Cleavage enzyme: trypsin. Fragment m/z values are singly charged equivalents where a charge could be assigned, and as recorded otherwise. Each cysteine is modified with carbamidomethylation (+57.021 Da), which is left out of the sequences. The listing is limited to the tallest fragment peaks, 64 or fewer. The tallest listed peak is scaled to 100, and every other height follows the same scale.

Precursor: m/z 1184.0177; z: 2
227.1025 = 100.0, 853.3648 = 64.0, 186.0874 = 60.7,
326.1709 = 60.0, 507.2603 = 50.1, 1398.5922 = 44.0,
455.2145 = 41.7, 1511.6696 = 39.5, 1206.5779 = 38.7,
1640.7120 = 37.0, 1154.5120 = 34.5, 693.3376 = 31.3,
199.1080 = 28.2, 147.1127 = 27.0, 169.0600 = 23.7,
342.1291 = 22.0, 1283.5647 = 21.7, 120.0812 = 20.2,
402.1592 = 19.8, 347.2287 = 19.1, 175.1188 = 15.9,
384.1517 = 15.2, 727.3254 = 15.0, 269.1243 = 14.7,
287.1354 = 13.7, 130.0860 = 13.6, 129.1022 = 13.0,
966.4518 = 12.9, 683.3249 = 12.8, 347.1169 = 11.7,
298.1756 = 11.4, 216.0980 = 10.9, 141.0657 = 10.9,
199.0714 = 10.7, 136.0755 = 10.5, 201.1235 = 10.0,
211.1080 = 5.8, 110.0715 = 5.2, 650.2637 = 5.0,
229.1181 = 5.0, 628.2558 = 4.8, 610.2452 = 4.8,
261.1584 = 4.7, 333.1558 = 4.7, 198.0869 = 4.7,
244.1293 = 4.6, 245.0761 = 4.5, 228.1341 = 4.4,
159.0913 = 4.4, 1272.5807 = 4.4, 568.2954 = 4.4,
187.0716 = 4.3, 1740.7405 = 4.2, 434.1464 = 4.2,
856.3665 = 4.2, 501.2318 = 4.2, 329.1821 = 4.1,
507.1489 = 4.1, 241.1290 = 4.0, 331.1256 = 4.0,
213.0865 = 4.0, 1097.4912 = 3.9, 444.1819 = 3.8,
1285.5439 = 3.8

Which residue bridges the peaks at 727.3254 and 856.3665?
A difference of 129.0411 is observed; it matches glutamate (E), residue mass 129.0426.

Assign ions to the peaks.
- 147.1127: y1
- 347.2287: y3
- 507.2603: y4
- 693.3376: y5
- 853.3648: y6
- 966.4518: y7
- 1097.4912: y8
- 1154.5120: y9
- 1283.5647: y10
- 1398.5922: y11
- 1511.6696: y12
- 1640.7120: y13
- 186.0874: b2
- 727.3254: b7
- 856.3665: b8
- 129.1022: y1-18
- 130.0860: y1-17
- 169.0600: b2-17
- 187.0716: internal EG
- 199.1080: internal PE-28
- 201.1235: internal SI
- 213.0865: internal DP
- 227.1025: internal PE
- 229.1181: internal LD
- 245.0761: internal DE
- 342.1291: internal DPE
- 347.1169: internal CW
- 434.1464: internal WCS
- 455.2145: internal DPEI
- 507.1489: internal CWC
- 159.0913: imm(W)

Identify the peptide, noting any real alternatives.
ANSDPEIELDEGMICWCSIK
ID confidence: very high, 99%
Alternatives: none close

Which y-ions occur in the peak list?
y1, y3, y4, y5, y6, y7, y8, y9, y10, y11, y12 and y13.

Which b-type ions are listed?
b2, b7 and b8.